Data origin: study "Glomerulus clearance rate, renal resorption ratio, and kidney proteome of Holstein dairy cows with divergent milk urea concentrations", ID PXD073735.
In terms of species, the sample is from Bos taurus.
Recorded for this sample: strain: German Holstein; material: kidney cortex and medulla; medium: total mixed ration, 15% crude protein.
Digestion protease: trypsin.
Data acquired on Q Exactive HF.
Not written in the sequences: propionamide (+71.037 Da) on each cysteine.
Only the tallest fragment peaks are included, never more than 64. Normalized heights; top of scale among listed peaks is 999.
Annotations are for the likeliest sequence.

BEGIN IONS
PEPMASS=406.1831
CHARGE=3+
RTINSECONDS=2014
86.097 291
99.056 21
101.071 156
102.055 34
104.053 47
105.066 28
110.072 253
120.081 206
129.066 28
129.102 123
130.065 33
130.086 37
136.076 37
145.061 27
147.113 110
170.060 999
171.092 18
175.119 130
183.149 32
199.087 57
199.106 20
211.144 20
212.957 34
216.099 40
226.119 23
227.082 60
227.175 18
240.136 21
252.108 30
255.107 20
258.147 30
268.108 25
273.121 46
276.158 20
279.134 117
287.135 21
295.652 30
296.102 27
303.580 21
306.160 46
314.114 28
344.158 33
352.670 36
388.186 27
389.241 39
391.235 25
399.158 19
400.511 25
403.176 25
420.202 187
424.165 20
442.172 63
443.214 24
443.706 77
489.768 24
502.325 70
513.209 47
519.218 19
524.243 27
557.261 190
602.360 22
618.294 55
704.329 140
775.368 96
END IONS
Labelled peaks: no ion series assigned
Possible identities: none found
Observed mass: 1215.527 Da